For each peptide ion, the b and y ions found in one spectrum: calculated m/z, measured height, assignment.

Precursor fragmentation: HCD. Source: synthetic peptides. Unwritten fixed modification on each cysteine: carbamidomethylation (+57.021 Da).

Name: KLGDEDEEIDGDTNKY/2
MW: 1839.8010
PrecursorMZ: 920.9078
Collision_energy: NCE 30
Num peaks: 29
182.081 6 y1
242.186 31 b2
299.208 9 b3
310.176 100 y2
414.235 56 b4
424.219 34 y3
525.267 59 y4
543.277 19 b5
572.754 6 b10 2+
640.294 12 y5
658.304 53 b6
658.778 3 b12 2+
697.315 81 y6
709.302 12 b13 2+
787.347 34 b7
812.342 53 y7
830.371 12 b15 2+
856.860 9 y15 2+
916.389 78 b8
925.426 28 y8
1029.474 78 b9
1054.469 16 y9
1144.500 84 b10
1183.511 16 y10
1201.522 12 b11
1298.538 16 y11
1316.549 47 b12
1417.597 9 b13
1427.581 6 y12

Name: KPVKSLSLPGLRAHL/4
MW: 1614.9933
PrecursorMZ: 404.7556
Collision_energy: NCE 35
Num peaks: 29
132.102 9 y1
226.155 3 b2
255.157 2 y7 3+
269.161 5 y2
325.223 13 b3
327.221 1 b6 2+
333.706 2 y6 2+
340.198 1 y3
382.232 100 y7 2+
431.266 2 y12 3+
438.774 5 y8 2+
453.318 3 b4
464.289 1 y13 3+
482.290 3 y9 2+
496.299 4 y4
496.640 5 y14 3+
538.832 2 y10 2+
540.350 2 b5
582.348 5 y11 2+
609.383 3 y5
646.396 9 y12 2+
666.405 19 y6
695.930 1 y13 2+
740.466 1 b7
763.457 71 y7
876.541 3 y8
963.573 6 y9
1076.657 2 y10
1163.690 3 y11

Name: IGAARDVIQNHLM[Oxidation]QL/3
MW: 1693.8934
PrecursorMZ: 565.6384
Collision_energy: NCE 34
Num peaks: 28
132.102 33 y1
171.113 27 b2
242.150 38 b3
260.160 9 y2
292.661 5 b6 2+
342.195 4 b7 2+
407.196 9 y3
462.767 3 b9 2+
469.288 3 b5
519.788 5 b10 2+
520.280 3 y4
584.315 23 b6
588.318 100 b11 2+
644.860 37 b12 2+
657.339 5 y5
683.383 64 b7
718.377 69 b13 2+
727.383 17 y12 2+
762.901 3 y13 2+
771.382 7 y6
782.407 16 b14 2+
791.412 20 y14 2+
796.468 19 b8
899.440 4 y7
924.526 11 b9
1038.569 28 b10
1175.628 16 b11
1288.712 1 b12

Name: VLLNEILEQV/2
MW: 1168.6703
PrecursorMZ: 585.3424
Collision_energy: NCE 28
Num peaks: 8
118.086 55 y1
213.160 60 b2
246.145 61 y2
488.271 26 y4
569.329 75 b5
682.413 100 b6
795.497 43 b7
924.540 25 b8

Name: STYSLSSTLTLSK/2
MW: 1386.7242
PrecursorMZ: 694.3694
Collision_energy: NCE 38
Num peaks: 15
147.113 49 y1
189.087 86 b2
234.145 100 y2
347.229 56 y3
352.150 15 b3
439.182 18 b4
448.277 86 y4
561.361 28 y5
639.298 4 b6
662.408 23 y6
749.440 39 y7
836.472 94 y8
949.556 30 y9
1036.589 44 y10
1199.652 11 y11

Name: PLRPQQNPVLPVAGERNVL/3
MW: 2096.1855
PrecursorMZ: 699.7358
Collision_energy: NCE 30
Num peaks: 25
132.102 5 y1
211.144 3 b2
231.170 1 y2
360.711 2 b6 2+
367.245 6 b3
417.733 55 b7 2+
466.259 79 b8 2+
477.772 25 y9 2+
501.314 2 y4
515.793 28 b9 2+
534.314 5 y10 2+
572.335 12 b10 2+
592.357 1 b5
620.862 3 b11 2+
630.357 2 y5
687.378 15 y6
720.415 6 b6
758.416 29 y7
834.458 34 b7
857.484 9 y8
954.537 100 y9
1030.579 15 b9
1067.621 23 y10
1143.663 19 b10
1263.742 2 y12

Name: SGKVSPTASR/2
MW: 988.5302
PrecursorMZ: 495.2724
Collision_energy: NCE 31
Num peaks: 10
175.119 4 y1
273.156 24 b3
372.224 44 b4
423.246 21 y8 2+
434.236 1 y4
451.756 7 y9 2+
459.256 16 b5
531.289 41 y5
618.321 100 y6
717.389 66 y7

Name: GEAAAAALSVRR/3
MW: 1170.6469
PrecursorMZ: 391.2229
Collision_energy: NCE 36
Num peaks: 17
175.119 93 y1
187.071 100 b2
258.108 23 b3
259.164 6 y4 2+
315.706 13 y5 2+
331.220 2 y2
351.224 30 y6 2+
386.743 56 y7 2+
422.262 81 y8 2+
430.288 3 y3
457.780 54 y9 2+
493.299 48 y10 2+
517.320 22 y4
630.405 15 y5
701.442 17 y6
772.479 12 y7
843.516 8 y8

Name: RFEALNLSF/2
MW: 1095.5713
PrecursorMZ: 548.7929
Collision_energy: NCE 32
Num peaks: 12
166.086 39 y1
253.118 35 y2
309.174 3 b5 2+
366.195 5 b6 2+
422.737 3 b7 2+
433.219 4 b3
466.253 4 b8 2+
504.257 21 b4
617.341 26 b5
731.383 100 b6
844.468 35 b7
931.500 19 b8

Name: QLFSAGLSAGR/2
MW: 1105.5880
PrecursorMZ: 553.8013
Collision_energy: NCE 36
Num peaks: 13
175.119 10 y1
232.140 4 y2
242.150 15 b2
303.178 6 y3
389.218 8 b3
390.210 23 y4
476.250 2 b4
503.294 9 y5
560.315 63 y6
631.352 40 y7
718.384 73 y8
865.453 100 y9
978.537 7 y10

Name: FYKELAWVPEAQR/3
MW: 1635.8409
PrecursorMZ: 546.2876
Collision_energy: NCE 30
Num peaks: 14
175.119 3 y1
300.659 46 y5 2+
350.193 1 y6 2+
374.215 12 y3
469.742 3 b7 2+
503.257 11 y4
519.276 1 b8 2+
568.277 2 b4
600.310 100 y5
681.361 2 b5
699.378 4 y6
752.398 9 b6
938.477 17 b7
1037.546 3 b8

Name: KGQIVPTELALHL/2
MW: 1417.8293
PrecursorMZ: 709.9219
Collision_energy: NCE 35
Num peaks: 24
132.102 2 y1
186.124 6 b2
269.161 100 y2
314.182 16 b3
382.245 20 y3
427.266 18 b4
447.258 3 y8 2+
453.282 10 y4
483.785 4 b9 2+
519.303 3 b10 2+
526.335 40 b5
566.366 6 y5
644.375 7 b12 2+
695.409 3 y6
724.435 6 b7
796.456 3 y7
853.478 14 b8
893.509 46 y8
966.562 6 b9
992.578 12 y9
1037.599 18 b10
1105.662 5 y10
1150.683 24 b11
1290.742 3 y12

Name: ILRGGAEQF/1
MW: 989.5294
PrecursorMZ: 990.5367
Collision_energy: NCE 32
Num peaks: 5
383.277 50 b3
568.357 11 b6
697.399 100 b7
764.369 18 y7
825.458 37 b8

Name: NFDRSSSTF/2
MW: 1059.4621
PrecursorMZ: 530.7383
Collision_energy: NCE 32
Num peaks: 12
166.086 100 y1
262.119 8 b2
267.134 39 y2
354.166 3 y3
533.247 7 b4
620.279 4 b5
684.331 11 y6
707.311 20 b6
794.343 49 b7
799.358 64 y7
895.390 46 b8
946.427 13 y8